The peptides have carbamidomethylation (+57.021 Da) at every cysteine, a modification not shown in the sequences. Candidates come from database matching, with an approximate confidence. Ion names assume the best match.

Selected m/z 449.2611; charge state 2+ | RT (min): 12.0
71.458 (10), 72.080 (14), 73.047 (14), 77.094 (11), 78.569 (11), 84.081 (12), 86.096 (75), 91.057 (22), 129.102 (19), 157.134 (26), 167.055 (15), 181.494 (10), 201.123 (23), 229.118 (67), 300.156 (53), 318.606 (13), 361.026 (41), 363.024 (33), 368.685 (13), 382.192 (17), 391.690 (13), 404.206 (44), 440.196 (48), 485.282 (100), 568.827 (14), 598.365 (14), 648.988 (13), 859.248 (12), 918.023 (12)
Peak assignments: 485.282 y4, 229.118 b2, 201.123 a2, 72.080 imm(V), 86.096 imm(L/I)
Best candidate: DLLANVPR (70%); or DLALNVPR (15%); or something unlisted (15%)
Two adjacent residues could be the other way round.
Observed mass: 896.508 Da

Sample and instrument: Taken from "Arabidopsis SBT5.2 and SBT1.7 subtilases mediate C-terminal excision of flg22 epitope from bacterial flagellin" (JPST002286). Conditions of this sample: organism: Arabidopsis thaliana; strain: Columbia; material: native 2D gel piece of submerged culture medium; genotype: wild type; medium: B5 liquid medium with 1% sucrose; extract: in-gel Lys-C/trypsin digest. Peptides were produced with trypsin as the protease. Instrument = Q Exactive; fragmentation = HCD.